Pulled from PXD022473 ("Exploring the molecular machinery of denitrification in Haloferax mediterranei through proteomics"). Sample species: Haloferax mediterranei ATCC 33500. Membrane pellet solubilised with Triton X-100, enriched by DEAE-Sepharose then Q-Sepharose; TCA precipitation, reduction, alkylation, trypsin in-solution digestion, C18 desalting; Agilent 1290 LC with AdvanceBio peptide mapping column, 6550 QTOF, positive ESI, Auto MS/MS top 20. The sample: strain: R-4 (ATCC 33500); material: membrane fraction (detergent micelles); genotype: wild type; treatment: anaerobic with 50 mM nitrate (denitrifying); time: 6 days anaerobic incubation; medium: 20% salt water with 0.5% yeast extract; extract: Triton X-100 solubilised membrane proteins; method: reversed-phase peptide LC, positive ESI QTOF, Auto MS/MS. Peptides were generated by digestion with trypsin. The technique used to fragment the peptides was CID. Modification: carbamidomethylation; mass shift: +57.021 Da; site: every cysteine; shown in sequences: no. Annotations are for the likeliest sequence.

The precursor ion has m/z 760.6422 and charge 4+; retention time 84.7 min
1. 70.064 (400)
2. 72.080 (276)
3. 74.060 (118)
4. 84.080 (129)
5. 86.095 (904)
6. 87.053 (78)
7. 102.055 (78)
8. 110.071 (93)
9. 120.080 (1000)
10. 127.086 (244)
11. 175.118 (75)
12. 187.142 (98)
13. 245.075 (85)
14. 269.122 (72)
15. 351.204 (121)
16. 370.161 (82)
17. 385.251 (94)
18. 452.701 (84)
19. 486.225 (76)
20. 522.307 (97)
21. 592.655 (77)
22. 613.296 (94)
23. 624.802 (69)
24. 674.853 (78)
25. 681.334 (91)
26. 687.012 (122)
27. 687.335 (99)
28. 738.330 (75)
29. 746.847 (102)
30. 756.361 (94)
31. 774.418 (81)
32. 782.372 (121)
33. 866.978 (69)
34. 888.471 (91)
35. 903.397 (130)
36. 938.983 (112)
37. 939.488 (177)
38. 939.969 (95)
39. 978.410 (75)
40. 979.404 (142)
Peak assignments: 70.064 P immonium, 72.080 V immonium, 74.060 y1²⁺, 84.080 K-NH3 immonium, 86.095 L/I immonium, 110.071 H immonium, 120.080 F immonium, 127.086 a2, 269.122 b3, 351.204 y3, 592.655 y16³⁺, 674.853 y12²⁺, 738.330 b8-H2O, 756.361 parent-NH3⁴⁺, 774.418 y14²⁺, 888.471 y16²⁺, 903.397 b9, 938.983 y17²⁺, 939.488 y17²⁺ 13C
Candidate: GPNTNGSQFFITLDAQPHLDGK(+43.01)HAVFGK [0.35]